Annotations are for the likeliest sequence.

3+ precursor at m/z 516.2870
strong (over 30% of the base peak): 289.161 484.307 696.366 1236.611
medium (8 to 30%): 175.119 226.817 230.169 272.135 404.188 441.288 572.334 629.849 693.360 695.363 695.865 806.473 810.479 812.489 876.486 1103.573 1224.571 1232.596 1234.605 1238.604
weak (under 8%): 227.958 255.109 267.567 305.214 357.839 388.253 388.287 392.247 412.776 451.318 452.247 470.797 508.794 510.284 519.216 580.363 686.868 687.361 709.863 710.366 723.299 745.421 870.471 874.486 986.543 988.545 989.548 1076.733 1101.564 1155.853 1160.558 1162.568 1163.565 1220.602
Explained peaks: y(2) = 289.161; b(6)²⁺ = 629.849; y(3) = 404.188; y(2)-NH3 = 272.135; b(3)²⁺ = 441.288; y(1) = 175.119; b(5)²⁺ = 572.334; b(7)²⁺ = 686.868; whole tag = 305.214; y(6) = 723.299; precursor-H2O³⁺ = 510.284; b(2)²⁺ = 412.776; y(4) = 519.216; b(1) = 392.247
Peptide candidates: {"[+304.2071]-SK[+304.2071]GFDDNR": "confident, 99%"}
Calculated monoisotopic mass: 1545.8397 Da | Share of listed intensity explained: 32% | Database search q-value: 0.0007 | Precursor neutral mass: 1545.839 Da | Residues whose order the peaks leave open: none

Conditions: enzyme=trypsin. Run on Orbitrap Fusion Lumos.